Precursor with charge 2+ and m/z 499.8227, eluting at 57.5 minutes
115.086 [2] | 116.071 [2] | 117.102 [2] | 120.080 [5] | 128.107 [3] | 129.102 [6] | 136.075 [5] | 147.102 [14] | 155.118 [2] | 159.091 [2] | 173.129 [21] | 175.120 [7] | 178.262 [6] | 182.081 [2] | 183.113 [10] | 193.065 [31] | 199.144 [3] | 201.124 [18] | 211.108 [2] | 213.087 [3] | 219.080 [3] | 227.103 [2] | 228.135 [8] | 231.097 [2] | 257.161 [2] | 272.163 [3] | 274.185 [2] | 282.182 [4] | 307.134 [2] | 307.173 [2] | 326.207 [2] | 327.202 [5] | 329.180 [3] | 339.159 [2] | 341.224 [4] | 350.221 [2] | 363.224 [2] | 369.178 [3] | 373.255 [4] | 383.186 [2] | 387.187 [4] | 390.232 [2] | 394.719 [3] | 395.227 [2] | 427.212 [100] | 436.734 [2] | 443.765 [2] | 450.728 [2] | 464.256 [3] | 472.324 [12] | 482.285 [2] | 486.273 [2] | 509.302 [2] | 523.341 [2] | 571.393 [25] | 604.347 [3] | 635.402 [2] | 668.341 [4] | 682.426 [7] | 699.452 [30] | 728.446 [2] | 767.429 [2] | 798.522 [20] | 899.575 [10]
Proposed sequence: VTVQVVVVR
Posterior probability: 0.99
Mods: none
Precursor mass error: +2.4 ppm
Matched intensity: 41%
Source protein: Beta-parvin (PARVB, Q9HBI1)
Species: Homo sapiens
Residues the ladder does not order: none
Matched peaks:
* 173.129 = a2
* 175.120 = y1
* 183.113 = b2-H2O
* 201.124 = b2
* 257.161 = y2-NH3
* 274.185 = y2
* 282.182 = b3-H2O
* 327.202 = int. VQV
* 329.180 = int. TVQ
* 373.255 = y3
* 472.324 = y4
* 571.393 = y5
* 682.426 = y6-NH3
* 699.452 = y6
* 798.522 = y7
* 899.575 = y8

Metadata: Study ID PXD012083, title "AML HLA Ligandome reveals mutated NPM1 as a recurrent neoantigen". Species of origin: Homo sapiens. Digestion protocol: none (no protease). Acquired with HCD fragmentation.